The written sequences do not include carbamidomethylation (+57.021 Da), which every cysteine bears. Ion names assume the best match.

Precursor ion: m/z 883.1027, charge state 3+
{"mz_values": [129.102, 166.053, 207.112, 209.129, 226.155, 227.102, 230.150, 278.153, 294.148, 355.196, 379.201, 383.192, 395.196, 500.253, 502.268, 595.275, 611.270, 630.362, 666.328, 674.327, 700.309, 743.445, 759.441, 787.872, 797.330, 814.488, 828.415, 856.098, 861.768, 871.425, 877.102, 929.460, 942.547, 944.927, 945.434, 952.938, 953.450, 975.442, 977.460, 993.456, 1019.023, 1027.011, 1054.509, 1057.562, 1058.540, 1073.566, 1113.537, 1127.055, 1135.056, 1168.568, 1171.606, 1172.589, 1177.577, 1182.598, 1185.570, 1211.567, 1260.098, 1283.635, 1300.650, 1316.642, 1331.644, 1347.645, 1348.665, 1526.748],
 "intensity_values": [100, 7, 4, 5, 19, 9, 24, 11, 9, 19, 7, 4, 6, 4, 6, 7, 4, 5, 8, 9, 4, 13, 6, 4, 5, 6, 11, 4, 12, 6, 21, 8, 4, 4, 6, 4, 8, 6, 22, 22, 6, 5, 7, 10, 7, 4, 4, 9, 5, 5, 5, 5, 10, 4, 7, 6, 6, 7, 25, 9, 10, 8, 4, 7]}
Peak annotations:
y1 +M[Oxidation] 166.053
y2 +K 294.148
y3 +T 395.196
y5 +SE 611.270
y7 +AD 797.330
y9 +PV 993.456
y12 +PEK 1347.645
y12++ 674.327
y17++ 952.938
y21++ 1211.567
y22++ +P 1260.098
b2 +KP 226.155
b5 +YQL 630.362
b6 +I 743.445
b7 +A 814.488
b8 +Q 942.547
b9 +D 1057.562
b10 +N 1171.606
b11 +E 1300.650
b13 +PE 1526.748
b18++ 1019.023
b20++ +SE 1127.055
b21++ +T 1177.577
y2-CH4SO 230.150
y9-CH4SO 929.460
y9-H2O 975.442
b2-NH3 209.129
b4-NH3 500.253
b11-NH3 1283.635
b21-H2O++ 1168.568
prec-CH4SO+++ 861.768
prec-H2O+++ 877.102
int EP 227.102
int PEK 355.196
int PVAD 383.192
int PYQL 502.268
Call: KPYQLIAQDNEPEKPVADSETKM[Oxidation]
Confidence in the match: 99%
Molecular formula: C114H183N29O41S; Calculated mass: 2646.2847 Da; Error: +0.6 ppm; Explained intensity: 54%; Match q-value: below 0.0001; Protein match: Excitatory amino acid transporter 1 (Slc1a3, P56564); Location: 521-543; Taxon: Mus musculus; Neutral mass: 2646.286 Da; Order not shown by the fragments: Y3-L5, P12-E13, P15-V16, A17-D18, S19-E20

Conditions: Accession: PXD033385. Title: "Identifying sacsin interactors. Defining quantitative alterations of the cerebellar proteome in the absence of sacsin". The study covers Homo sapiens and Mus musculus. Sample details: strain: C57BL/6; material: cerebellum; genotype: wild type; extract: whole tissue lysate (8 M urea); method: Orbitrap Exploris 480. Peptides were generated by digestion with trypsin. The experiment used HCD for fragmentation.